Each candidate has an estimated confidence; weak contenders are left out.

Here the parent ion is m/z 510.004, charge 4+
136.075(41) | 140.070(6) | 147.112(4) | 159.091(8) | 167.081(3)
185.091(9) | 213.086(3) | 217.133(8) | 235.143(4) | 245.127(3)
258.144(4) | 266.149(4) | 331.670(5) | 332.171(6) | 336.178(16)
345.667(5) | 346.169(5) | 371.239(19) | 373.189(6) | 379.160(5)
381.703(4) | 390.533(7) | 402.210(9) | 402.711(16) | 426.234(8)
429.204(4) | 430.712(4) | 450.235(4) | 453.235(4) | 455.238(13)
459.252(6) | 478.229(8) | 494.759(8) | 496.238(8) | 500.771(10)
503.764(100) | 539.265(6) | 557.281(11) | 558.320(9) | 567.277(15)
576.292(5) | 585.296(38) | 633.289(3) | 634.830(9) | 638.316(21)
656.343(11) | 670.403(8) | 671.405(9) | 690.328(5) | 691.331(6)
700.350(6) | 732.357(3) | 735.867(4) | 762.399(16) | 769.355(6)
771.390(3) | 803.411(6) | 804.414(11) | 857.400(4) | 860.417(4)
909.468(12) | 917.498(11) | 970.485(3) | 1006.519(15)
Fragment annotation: y(1) +K = 147.112, y(7) = 762.399, y(7)++ = 381.703, y(8) +F = 909.468, y(8)++ = 455.238, y(9) +P = 1006.519, y(9)++ = 503.764, y(9)+++ = 336.178, y(10)++ +Y = 585.296, y(10)+++ = 390.533, y(11)++ +V = 634.830, y(12)++ +M = 700.350, y(13)++ +A = 735.867, y(14)++ +A = 771.390, b(2) +(-18.01)-ET = 213.086, b(5) +PSV = 496.238, b(6) +A = 567.277, b(7) +A = 638.316, b(8) +M = 769.355, y(2)-NH3 = 258.144, y(7)-NH3++ = 373.189, b(4)-H2O = 379.160, b(5)-H2O = 478.229, a(2) = 185.091, internal PF-CO = 217.133, internal PF = 245.127, internal PSVAA = 426.234, internal PFGGHH = 633.289, immonium Y = 136.075
Best match: (-18.01)-ETPSVAAMVYPFGGHHVQK (0.75)
Observed mass: 2035.987 Da

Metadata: The study's record names Yarrowia lipolytica and Rhodotorula toruloides. Enzyme: trypsin. Ion dissociation was performed by HCD.